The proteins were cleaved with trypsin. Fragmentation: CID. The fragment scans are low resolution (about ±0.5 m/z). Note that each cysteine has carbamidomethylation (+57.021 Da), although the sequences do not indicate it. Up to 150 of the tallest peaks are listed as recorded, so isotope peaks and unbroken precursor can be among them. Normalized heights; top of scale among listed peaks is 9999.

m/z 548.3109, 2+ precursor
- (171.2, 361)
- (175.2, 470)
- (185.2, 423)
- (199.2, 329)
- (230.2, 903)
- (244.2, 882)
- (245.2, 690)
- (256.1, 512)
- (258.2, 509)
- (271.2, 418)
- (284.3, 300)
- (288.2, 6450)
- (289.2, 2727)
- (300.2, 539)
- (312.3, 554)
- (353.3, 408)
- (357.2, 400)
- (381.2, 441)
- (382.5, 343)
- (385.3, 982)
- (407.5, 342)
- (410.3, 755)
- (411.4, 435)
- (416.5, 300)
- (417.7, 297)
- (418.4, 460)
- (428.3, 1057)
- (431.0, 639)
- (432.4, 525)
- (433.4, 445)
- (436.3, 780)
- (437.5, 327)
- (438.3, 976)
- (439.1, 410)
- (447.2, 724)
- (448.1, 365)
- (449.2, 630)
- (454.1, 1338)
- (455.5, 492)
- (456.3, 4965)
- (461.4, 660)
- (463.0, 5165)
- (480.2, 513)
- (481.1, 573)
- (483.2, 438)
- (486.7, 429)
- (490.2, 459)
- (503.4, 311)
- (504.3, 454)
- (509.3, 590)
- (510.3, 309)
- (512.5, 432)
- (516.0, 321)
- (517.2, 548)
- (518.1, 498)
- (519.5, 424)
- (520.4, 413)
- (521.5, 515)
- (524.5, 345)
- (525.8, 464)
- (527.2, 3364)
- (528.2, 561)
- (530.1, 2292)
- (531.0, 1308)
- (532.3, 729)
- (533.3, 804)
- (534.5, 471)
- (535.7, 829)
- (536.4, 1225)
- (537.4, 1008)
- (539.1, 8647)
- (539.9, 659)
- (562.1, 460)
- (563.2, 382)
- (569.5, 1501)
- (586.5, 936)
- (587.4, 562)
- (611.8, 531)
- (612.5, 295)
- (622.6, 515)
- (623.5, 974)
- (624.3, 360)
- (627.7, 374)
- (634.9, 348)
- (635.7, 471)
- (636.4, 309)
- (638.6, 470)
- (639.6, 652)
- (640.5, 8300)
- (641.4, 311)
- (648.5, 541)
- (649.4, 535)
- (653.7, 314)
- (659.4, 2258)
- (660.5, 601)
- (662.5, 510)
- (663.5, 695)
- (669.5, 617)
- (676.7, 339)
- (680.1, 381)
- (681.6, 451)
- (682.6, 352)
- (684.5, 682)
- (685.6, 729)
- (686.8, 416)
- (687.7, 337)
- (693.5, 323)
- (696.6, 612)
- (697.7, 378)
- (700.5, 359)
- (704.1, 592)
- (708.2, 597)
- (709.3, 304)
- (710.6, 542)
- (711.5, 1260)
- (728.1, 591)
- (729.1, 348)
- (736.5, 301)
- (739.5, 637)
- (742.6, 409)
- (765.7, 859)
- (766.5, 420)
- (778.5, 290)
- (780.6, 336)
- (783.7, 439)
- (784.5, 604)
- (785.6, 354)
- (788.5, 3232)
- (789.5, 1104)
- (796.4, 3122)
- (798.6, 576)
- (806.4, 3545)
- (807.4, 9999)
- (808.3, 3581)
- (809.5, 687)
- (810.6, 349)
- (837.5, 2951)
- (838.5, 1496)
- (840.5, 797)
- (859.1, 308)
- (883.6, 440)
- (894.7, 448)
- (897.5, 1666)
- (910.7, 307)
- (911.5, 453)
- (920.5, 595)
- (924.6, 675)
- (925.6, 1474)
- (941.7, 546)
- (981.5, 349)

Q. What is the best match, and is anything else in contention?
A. GLEGVIAAETK(+8.01)
Est. probability: 0.99

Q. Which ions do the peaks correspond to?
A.
* 171.2 = b2
* 256.1 = y2
* 300.2 = b3
* 357.2 = b4
* 385.3 = y3
* 428.3 = a5
* 438.3 = b5-H2O
* 456.3 = b5 or y4
* 509.3 = y5-H2O
* 527.2 = y5
* 528.2 = y5 isotope
* 539.1 = p-H2O++
* 569.5 = b6
* 640.5 = y6
* 641.4 = y6 isotope
* 693.5 = b8-H2O
* 711.5 = b8
* 739.5 = y7
* 778.5 = y8-H2O
* 796.4 = y8
* 840.5 = b9
* 925.6 = y9